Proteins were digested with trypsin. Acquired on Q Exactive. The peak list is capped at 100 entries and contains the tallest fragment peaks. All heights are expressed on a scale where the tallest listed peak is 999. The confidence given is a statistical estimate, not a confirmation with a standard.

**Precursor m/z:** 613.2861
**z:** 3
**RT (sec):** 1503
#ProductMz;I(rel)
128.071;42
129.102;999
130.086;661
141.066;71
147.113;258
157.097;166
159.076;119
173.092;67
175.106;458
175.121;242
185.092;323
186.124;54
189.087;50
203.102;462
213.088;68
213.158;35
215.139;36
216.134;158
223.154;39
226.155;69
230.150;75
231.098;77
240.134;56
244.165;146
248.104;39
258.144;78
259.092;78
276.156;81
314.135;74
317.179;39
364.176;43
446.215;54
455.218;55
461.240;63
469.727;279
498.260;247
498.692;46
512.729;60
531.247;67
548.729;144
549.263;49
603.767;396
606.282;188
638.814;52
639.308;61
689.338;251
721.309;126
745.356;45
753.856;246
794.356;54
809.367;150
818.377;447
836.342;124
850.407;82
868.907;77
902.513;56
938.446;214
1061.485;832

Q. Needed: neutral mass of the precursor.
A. 1836.836 Da, which is the difference m/z − 1.00728 multiplied by 3.

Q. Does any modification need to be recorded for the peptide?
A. None to report.

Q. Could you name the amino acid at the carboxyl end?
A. The residue is serine (S).

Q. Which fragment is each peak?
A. y5+ 606.282, y6+ 721.309, y7+ 836.342, y9+ 1061.485, y9++ 531.247, y11++ 638.814, y12++ 689.338, y13++ 753.856, y14++ 818.377, y15++ 868.907, b2+ 203.102, y2-H2O+ 189.087, y13-NH3++ 745.356, y14-H2O++ 809.367, b2-H2O+ 185.092, b3-H2O+ 314.135, a2+ 175.106, int TE-H2O 213.088, int SK 216.134, int KP 226.155, int TE 231.098, int EE 259.092, int TSK 317.179

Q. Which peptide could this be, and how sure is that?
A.
* TTEETSKPKDDERNTS, firm

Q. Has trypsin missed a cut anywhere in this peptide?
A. The count is 2, after K9 and R13.

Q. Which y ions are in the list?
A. y5, y6, y7, y9, y11, y12, y13, y14 and y15.

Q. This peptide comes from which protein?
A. Calpastatin (CAST, F6WXA7, Macaca mulatta), residues 774 to 789; number of other genes with the same peptide: 1.